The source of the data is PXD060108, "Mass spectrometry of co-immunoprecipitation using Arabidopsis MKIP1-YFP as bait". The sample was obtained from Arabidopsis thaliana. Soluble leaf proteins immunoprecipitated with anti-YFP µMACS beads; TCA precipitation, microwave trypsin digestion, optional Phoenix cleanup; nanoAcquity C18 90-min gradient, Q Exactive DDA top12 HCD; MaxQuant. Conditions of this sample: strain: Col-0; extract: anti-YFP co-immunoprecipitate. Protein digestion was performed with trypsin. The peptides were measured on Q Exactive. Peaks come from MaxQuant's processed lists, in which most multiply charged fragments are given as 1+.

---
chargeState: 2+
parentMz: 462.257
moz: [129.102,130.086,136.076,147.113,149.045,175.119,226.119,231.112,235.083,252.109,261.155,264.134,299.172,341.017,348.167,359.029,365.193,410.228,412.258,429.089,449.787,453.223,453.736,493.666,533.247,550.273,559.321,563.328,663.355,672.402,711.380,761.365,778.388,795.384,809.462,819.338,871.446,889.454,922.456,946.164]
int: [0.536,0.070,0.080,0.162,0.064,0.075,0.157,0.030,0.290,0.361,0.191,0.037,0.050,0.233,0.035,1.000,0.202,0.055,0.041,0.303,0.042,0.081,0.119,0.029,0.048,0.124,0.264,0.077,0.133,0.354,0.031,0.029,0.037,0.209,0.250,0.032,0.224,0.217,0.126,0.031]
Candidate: NHLANLNK [almost certain, 99%]
Modified residues: none
Elemental formula: C39H66N14O12
Share of listed intensity explained: 48%
Cleavages seen: 6 of 7
Precursor neutral mass: 922.499 Da
Explained peaks: 129.102 (y1-18) | 130.086 (y1-17) | 147.113 (y1) | 235.083 (b2-17) | 252.109 (b2) | 261.155 (y2) | 299.172 (int(LAN)) | 348.167 (b3-17) | 365.193 (b3) | 412.258 (int(LANL)) | 533.247 (b5-17) | 550.273 (b5) | 559.321 (y5) | 663.355 (b6) | 672.402 (y6) | 809.462 (y7)